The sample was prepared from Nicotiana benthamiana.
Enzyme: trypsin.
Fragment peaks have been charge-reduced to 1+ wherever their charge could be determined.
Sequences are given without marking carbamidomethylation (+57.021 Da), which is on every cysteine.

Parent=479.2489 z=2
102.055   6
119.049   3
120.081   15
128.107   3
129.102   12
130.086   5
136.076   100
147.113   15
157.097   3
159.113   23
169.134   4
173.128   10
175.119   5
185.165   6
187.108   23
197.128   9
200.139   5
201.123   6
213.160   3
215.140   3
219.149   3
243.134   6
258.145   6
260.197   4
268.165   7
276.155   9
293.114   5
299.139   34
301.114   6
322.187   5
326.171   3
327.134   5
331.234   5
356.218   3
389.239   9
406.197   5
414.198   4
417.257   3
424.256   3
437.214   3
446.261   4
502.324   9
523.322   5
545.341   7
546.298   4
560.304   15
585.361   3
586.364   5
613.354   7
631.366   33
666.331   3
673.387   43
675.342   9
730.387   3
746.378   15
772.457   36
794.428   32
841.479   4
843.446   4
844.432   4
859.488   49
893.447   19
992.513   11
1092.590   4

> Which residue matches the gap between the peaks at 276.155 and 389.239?
gap=113.084; residue=leucine or isoleucine (L/I); residue mass=113.084

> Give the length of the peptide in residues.
Residues: 7.

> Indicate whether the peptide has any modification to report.
The answer is no.

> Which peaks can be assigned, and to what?
y1 at 147.113 | y2 at 276.155 | y3 at 389.239 | y4 at 502.324 | y5 at 631.366 | y6 at 794.428 | b2 at 327.134 | y1-18 at 129.102 | y1-17 at 130.086 | y2-18 at 258.145 | y5-18 at 613.354 | a2 at 299.139 | internal ELL at 356.218 | internal YEL at 406.197 | immonium E at 102.055 | immonium Y at 136.076

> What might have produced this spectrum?
1) YYELLEK [0.99]

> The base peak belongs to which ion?
The identity of the m/z 136.076 peak is immonium Y: the immonium ion of tyrosine.